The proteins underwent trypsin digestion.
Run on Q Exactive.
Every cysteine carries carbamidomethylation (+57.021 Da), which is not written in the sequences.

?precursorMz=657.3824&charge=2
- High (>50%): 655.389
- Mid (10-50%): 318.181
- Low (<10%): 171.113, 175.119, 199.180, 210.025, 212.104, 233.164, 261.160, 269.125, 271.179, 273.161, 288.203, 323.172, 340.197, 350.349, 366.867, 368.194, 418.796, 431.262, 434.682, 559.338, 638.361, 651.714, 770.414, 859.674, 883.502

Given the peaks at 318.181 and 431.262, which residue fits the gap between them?
That is a gap of 113.081, so it matches leucine or isoleucine (L/I) (residue mass 113.084).

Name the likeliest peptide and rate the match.
GLFIIDPNGVIR
Probability: 90%
Other possibilities: GLFIIDPNGIVR (5%)
The evidence is split between these peptides.

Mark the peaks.
171.113 b2, 175.119 y1, 212.104 internal PN, 233.164 internal LF-CO, 261.160 internal LF, 269.125 internal PNG, 271.179 y2-NH3, 288.203 y2, 318.181 b3, 368.194 internal PNGV, 431.262 b4, 638.361 y6-NH3, 655.389 y6, 770.414 y7, 883.502 y8

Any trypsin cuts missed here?
No, none.